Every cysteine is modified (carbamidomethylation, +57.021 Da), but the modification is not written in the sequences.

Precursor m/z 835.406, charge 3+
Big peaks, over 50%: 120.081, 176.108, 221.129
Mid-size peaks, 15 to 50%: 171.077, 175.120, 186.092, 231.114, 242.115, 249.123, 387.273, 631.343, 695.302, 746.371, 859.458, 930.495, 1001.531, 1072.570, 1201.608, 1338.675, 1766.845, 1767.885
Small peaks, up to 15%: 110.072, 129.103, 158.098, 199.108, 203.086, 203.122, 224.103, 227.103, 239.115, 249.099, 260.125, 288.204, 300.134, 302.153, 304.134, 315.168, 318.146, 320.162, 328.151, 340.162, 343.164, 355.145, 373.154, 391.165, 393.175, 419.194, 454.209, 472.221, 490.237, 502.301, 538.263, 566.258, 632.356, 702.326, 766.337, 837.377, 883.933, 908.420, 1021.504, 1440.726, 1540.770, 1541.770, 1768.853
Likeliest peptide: FTSTAMVPETTHEAAAIDEDVLR
Chance of being right: 99%
Molecular formula: C107H170N28O39S
Matched intensity: 70%
Backbone bonds with an ion: 15 of 22
Species: Homo sapiens
Measured neutral mass: 2503.196 Da
Order taken from the database: F1-T2, S3-V7, P8-E9
Identified fragments:
  110.07 Imm-H
  120.08 Imm-F
  175.12 y1
  199.11 internal PE-CO
  203.09 internal AM
  221.13 a2
  227.10 internal PE
  231.11 b2-H2O
  239.12 internal TH
  242.12 internal STA-H2O
  249.12 b2
  260.13 internal STA
  288.20 y2
  302.15 internal AMV
  304.13 internal TAM
  318.15 b3-H2O
  328.15 internal PET
  340.16 internal TTH
  343.16 internal EAAA
  387.27 y3
  391.17 internal STAM
  419.19 b4-H2O
  490.24 b5-H2O
  502.30 y4
  566.26 internal PETTH
  631.34 y5
  695.30 internal PETTHE
  746.37 y6
  859.46 y7
  883.93 y16(2+)
  930.50 y8
  1001.53 y9
  1072.57 y10
  1201.61 y11
  1338.68 y12
  1540.77 y14
  1541.77 y14 M+1
  1766.85 y16

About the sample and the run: The sample was obtained from Homo sapiens. Ions fragmented via HCD.